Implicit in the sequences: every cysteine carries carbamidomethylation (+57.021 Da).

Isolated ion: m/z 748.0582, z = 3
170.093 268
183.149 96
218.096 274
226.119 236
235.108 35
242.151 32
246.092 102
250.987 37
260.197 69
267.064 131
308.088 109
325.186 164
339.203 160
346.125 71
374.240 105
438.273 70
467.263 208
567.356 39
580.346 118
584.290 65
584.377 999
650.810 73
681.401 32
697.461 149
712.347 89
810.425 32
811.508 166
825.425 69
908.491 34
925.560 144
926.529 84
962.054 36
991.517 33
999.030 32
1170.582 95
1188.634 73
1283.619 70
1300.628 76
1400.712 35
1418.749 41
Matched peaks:
260.197,y2 +LK
374.240,y3 +N
584.377,y5 +PL
697.461,y6 +L
811.508,y7 +N
925.560,y8 +N
999.030,y17^2+
246.092,b2 +NM
584.290,b5 +PQL
712.347,b6 +Q
825.425,b7 +L
567.356,y5-NH3
1400.712,y12-NH3
218.096,a2
226.119,int(PQ)
242.151,int(QL)
325.186,int(NLP)
339.203,int(PQL)
346.125,int(TED)
438.273,int(NLPL)
467.263,int(PQLQ)
580.346,int(PQLQL)
Putative peptide: NMPQLQLTEDFNNLPLNLK
How sure: 0.99
Calculated mass: 2241.1464 Da
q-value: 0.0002

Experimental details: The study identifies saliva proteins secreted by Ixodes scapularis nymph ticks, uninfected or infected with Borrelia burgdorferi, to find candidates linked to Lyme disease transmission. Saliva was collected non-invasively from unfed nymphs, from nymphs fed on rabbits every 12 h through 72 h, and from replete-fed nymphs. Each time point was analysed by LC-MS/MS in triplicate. Sample conditions: organism: Ixodes scapularis; material: saliva. Proteins were proteolysed with trypsin. The peptides were measured on Q Exactive.